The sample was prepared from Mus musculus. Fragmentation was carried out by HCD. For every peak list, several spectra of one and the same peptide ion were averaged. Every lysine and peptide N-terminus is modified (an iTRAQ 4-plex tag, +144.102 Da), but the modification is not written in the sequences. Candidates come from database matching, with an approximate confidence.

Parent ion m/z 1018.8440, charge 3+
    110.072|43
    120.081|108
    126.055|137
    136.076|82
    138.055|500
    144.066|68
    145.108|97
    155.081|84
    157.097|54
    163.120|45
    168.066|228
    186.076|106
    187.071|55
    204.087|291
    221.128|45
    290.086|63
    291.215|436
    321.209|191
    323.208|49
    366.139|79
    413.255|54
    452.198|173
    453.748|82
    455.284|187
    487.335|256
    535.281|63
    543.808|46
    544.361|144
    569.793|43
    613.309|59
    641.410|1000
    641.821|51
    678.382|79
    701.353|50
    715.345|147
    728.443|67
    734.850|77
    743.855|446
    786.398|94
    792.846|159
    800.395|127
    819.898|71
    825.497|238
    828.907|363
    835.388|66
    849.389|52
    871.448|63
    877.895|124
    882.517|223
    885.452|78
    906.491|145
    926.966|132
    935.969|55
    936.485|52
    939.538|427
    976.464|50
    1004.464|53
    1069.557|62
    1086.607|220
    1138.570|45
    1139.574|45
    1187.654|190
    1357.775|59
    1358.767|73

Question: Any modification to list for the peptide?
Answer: Yes, the following: phosphorylation on S6.

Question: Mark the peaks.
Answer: 291.215 [y1], 487.335 [y3], 544.361 [y4], 641.410 [y5], 321.209 [y5++], 728.443 [y6], 825.497 [y7], 413.255 [y7++], 882.517 [y8], 939.538 [y9], 1086.607 [y10], 543.808 [y10++], 1187.654 [y11], 455.284 [b3], 1004.464 [b8], 792.846 [b14++], 849.389 [b15++], 877.895 [b16++], 678.382 [b6-H3PO4], 906.491 [b8-H3PO4], 453.748 [b8-H3PO4++], 1069.557 [b9-H3PO4], 535.281 [b9-H3PO4++], 715.345 [b13-H3PO4++], 743.855 [b14-H3PO4++], 800.395 [b15-H3PO4++], 828.907 [b16-H3PO4++], 885.452 [b17-H3PO4++], 935.969 [b18-H3PO4++], 976.464 [a8], 155.081 [int. PG], 187.071 [int. GE], 120.081 [F immonium], 136.076 [Y immonium], 145.108 [tag ion], 936.485 [b18-H3PO4++ isotope]

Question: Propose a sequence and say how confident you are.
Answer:
1. GPRPGS[Phospho]LDYSSGEGLGLTFGGPSPGPVK 99%

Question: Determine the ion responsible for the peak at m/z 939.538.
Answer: That's y9 at m/z 939.538, in other words the last 9 residues (GGPSPGPVK), charge 1+.

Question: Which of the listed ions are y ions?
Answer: y1, y3, y4, y5, y6, y7, y8, y9, y10 and y11.